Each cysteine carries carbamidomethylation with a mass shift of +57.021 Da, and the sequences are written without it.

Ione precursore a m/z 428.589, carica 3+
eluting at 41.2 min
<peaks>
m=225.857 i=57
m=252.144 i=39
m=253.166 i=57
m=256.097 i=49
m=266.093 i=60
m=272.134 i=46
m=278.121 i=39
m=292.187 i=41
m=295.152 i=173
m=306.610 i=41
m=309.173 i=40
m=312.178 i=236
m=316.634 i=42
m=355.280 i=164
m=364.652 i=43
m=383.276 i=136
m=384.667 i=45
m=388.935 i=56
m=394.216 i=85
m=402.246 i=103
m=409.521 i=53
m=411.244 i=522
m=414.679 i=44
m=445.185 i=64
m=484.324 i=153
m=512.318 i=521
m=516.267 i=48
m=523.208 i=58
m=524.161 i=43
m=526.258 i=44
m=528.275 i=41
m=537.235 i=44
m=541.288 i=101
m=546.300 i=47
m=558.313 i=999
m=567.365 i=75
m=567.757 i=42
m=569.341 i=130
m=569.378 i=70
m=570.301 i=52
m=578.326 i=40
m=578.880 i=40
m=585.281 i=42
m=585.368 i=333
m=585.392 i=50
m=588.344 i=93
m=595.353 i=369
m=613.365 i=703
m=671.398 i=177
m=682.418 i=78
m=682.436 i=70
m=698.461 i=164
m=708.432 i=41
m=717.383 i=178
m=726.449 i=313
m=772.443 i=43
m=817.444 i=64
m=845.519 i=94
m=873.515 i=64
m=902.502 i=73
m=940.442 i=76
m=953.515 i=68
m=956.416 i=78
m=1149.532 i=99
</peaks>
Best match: RLLETLFVHR (high, 99%)
Modified residues: none
Formula: C59H98N18O14
Calculated monoisotopic mass: 1282.7510 Da
Bond coverage: 6 of 9
Protein's organism: Homo sapiens
Order not fixed by the main ion series: R1-L3, H9-R10
Peak assignments: y2 at 312.178; y3 at 411.244; y4 at 558.313; y5 at 671.398; y6 at 772.443; b3 at 383.276; b4 at 512.318; b5 at 613.365; b6 at 726.449; b7 at 873.515; y2-NH3 at 295.152; y3-NH3 at 394.216; y4-NH3 at 541.288; b2-NH3 at 253.166; b5-H2O at 595.353; b6-H2O at 708.432; a3 at 355.280; a4 at 484.324; a5 at 585.368; a7 at 845.519

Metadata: Biological source: Homo sapiens. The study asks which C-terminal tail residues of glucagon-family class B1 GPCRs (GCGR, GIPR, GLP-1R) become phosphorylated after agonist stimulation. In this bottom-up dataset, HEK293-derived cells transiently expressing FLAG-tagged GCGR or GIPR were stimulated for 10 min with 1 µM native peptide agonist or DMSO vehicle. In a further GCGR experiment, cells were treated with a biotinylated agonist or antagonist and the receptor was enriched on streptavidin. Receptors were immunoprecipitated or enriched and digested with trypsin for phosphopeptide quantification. Recorded for this sample: strain: FreeStyle 293-F; material: cells; treatment: vehicle (DMSO); time: 10 min. Enzyme: trypsin.